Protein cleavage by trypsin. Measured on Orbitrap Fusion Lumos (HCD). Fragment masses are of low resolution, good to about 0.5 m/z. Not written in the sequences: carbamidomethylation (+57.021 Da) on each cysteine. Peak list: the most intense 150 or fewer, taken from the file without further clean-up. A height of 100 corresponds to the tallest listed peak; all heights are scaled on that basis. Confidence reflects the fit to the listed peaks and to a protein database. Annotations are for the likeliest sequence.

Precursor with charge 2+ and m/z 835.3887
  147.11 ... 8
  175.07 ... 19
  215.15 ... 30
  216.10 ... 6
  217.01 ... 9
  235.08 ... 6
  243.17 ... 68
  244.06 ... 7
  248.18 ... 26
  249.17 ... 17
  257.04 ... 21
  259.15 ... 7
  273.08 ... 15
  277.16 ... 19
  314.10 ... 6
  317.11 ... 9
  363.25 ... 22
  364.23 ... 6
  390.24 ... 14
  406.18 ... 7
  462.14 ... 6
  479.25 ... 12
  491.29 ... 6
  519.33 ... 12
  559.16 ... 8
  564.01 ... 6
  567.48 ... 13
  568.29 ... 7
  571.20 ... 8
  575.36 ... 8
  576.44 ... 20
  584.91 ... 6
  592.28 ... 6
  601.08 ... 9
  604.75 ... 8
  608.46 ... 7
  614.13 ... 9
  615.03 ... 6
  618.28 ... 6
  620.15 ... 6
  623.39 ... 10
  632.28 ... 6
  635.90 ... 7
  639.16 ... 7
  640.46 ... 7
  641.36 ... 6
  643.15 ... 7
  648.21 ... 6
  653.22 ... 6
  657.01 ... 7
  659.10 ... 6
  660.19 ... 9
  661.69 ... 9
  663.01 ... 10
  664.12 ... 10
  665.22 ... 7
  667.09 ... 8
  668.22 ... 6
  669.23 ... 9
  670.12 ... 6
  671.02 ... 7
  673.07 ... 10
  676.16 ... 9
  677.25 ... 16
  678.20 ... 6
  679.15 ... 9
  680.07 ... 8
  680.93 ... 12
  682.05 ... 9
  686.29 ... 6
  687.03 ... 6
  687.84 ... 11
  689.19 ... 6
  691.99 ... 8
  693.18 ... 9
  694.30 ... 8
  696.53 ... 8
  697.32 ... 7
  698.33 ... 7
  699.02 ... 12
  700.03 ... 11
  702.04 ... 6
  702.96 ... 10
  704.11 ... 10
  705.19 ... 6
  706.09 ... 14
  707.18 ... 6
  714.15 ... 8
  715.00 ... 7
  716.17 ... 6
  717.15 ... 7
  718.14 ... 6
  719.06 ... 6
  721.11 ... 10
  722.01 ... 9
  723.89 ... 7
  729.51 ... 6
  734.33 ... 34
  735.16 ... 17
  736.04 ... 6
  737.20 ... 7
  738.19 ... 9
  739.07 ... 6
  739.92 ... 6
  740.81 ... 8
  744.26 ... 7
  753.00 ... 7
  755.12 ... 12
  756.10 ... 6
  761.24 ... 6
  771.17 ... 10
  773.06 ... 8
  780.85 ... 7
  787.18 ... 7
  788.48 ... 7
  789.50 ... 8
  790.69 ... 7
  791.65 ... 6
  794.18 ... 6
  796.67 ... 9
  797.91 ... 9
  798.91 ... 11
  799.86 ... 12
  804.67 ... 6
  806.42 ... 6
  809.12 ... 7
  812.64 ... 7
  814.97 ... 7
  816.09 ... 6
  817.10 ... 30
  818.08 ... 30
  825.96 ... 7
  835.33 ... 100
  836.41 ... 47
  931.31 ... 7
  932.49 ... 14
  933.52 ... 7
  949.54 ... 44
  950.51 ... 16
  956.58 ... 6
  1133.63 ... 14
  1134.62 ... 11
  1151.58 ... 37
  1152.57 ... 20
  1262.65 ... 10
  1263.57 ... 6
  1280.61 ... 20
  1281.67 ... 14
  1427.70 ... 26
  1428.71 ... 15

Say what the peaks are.
y1 at 147.11; a2 at 215.15; b2 at 243.17; y2 at 248.18; y3 at 363.25; y3 iso1 at 364.23; b3 at 390.24; a4 at 491.29; b4 at 519.33; y5 or y10++ at 576.44; y7 at 734.33; y7 iso1 at 735.16; y9-NH3 at 932.49; y9-NH3 iso1 at 933.52; y9 at 949.54; y9 iso1 at 950.51; y10 at 1151.58; y10 iso1 at 1152.57; y11 at 1280.61; y11 iso1 at 1281.67; y12 at 1427.70; y12 iso1 at 1428.71

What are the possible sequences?
IEFEW(ox)NTGTNVDTK [90%]

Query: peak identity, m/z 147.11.
For m/z 147.11, the assignment is y1: the last residue (K), charge 1+.